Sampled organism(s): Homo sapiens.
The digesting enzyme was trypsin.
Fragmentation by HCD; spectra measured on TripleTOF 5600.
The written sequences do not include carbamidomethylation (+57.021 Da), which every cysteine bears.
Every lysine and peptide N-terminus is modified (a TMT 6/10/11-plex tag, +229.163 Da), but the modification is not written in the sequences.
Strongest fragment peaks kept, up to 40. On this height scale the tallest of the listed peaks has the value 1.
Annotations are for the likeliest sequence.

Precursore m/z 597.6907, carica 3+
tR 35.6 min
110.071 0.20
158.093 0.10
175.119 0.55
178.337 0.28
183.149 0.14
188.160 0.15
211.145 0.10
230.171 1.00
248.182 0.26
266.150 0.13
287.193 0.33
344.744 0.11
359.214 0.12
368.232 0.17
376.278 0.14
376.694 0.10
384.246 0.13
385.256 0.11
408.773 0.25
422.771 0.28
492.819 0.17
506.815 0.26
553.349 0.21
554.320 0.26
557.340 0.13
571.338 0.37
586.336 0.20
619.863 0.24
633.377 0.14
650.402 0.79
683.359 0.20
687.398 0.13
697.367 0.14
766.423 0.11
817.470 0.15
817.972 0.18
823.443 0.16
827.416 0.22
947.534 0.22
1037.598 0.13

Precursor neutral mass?
In daltons, 1790.050, from (m/z − 1.00728) × 3.

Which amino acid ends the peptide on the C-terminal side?
Arginine (R)

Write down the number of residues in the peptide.
Peptide length = 12 residues.

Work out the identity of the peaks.
158.093 (y1-NH3) | 175.119 (y1) | 230.171 (tag ion) | 266.150 (internal PPA) | 359.214 (b1) | 368.232 (y3-NH3) | 385.256 (y3) | 422.771 (b3++) | 506.815 (b5++) | 553.349 (y5) | 571.338 (b6++) | 619.863 (b7++) | 633.377 (y6-NH3) | 650.402 (y6) | 947.534 (y9)

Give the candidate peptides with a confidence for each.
{"EKQPAEPPAPLR": "firm, 99%"}

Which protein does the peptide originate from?
Tensin-1 (TNS1, Q9HBL0), residues 1008 to 1019.

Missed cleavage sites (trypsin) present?
Count: 1. Location: after K2.

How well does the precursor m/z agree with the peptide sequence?
Expected m/z 597.6891; deviation +2.6 ppm.